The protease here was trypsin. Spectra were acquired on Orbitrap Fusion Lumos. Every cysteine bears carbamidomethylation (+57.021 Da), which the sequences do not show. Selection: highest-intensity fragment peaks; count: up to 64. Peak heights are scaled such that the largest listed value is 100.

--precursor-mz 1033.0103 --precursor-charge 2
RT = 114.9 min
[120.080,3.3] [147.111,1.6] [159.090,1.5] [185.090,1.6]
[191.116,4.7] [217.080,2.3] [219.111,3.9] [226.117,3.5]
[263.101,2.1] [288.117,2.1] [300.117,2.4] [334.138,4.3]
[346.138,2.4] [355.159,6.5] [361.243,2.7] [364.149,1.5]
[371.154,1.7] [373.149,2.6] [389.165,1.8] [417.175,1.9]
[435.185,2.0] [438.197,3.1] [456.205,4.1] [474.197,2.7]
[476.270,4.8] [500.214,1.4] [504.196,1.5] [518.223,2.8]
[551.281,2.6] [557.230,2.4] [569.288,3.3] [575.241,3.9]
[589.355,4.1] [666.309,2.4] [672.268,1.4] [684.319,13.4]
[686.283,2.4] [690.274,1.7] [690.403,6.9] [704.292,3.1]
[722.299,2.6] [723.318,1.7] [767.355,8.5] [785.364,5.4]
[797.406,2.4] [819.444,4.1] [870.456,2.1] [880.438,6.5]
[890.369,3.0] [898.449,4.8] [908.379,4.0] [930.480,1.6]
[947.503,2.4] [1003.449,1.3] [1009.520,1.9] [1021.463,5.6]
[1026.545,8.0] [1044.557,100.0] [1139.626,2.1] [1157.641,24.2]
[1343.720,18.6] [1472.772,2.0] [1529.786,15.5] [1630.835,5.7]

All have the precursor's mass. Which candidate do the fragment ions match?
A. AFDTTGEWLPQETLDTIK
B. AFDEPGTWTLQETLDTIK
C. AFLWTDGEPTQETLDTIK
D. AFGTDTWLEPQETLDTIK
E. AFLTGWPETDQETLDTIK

AFDTTGEWLPQETLDTIK, candidate A.

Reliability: 99%
Interpreted peaks: imm F at 120.080, y1 at 147.111, imm W at 159.090, a2 at 191.116, int(DT) at 217.080, b2 at 219.111, int(PQ) at 226.117, int(FD) at 263.101, int(TGE) at 288.117, b3 at 334.138, int(FDT-H2O) at 346.138, int(PQE) at 355.159, y3 at 361.243, int(FDT) at 364.149, int(GEW) at 373.149, int(TTGE) at 389.165, b4-H2O at 417.175, b4 at 435.185, int(PQET) at 456.205, int(TGEW) at 474.197, y4 at 476.270, b5-H2O at 518.223, int(PQETL) at 569.288, b6-H2O at 575.241, y5 at 589.355, int(PQETLD) at 684.319, y6 at 690.403, b7-H2O at 704.292, b7 at 722.299, y7 at 819.444, b8-H2O at 890.369, b8 at 908.379, y8-NH3 at 930.480, y8 at 947.503, b9-H2O at 1003.449, b9 at 1021.463, y9-H2O at 1026.545, y9 at 1044.557, y10-H2O at 1139.626, y10 at 1157.641, y11 at 1343.720, y12 at 1472.772, y13 at 1529.786, y14 at 1630.835